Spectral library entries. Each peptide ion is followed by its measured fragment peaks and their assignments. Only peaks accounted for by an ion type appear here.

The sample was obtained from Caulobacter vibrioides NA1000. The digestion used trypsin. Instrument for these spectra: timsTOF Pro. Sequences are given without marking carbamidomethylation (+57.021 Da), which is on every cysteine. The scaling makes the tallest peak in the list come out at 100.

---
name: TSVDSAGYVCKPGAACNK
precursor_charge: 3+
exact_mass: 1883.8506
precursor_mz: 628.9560
productMz: [270.148, 297.155, 403.183, 472.197, 503.232, 552.766, 618.267, 634.294, 662.808, 698.324, 700.309, 717.328, 840.390, 892.396, 1005.464, 1482.677, 1597.701, 1696.778, 1884.854]
abundance: [5, 5, 2, 5, 11, 7, 6, 7, 37, 50, 3, 34, 3, 4, 2, 67, 100, 72, 61]
assignment: ["b(3)-H2O", "internal PGAA", "b(4)", "b(5)-H2O", "y(9)++", "y(10)++", "b(7)", "y(11)++", "y(12)++", "y(13)++", "y(7)-NH3", "y(7)", "y(16)-NH3++", "y(17)++", "y(9)", "y(14)", "y(15)", "y(16)", "precursor"]
Assignment confidence: high

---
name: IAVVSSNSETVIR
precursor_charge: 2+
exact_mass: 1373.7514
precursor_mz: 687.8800
productMz: [256.206, 284.197, 355.273, 383.268, 387.270, 401.214, 452.290, 470.299, 471.302, 537.783, 538.282, 595.828, 617.357, 671.373, 679.372, 704.395, 818.435, 887.447, 905.469, 992.498, 1073.558, 1091.566, 1190.626, 1261.658]
abundance: [2, 15, 15, 11, 3, 3, 5, 4, 5, 3, 3, 8, 4, 3, 6, 19, 13, 8, 24, 100, 3, 45, 3, 4]
assignment: ["a(3)", "b(3)", "a(4)", "b(4)", "y(3)", "y(7)-NH3++", "b(5)-H2O", "b(5)", "y(4)-NH3", "y(10)-NH3++", "y(10)-NH3++ isotope", "y(11)++", "y(5)", "b(7)", "precursor-NH3++", "y(6)", "y(7)", "b(9)", "y(8)", "y(9)", "y(10)-H2O", "y(10)", "y(11)", "y(12)"]
Assignment confidence: high

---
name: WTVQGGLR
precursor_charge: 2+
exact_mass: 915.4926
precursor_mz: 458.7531
productMz: [288.138, 288.208, 402.249, 513.287, 530.304, 629.369, 712.412, 713.395, 730.418]
abundance: [7, 10, 21, 34, 100, 54, 4, 9, 85]
assignment: ["b(2)", "y(2)", "y(4)", "y(5)-NH3", "y(5)", "y(6)", "y(7)-H2O", "y(7)-NH3", "y(7)"]
Assignment confidence: high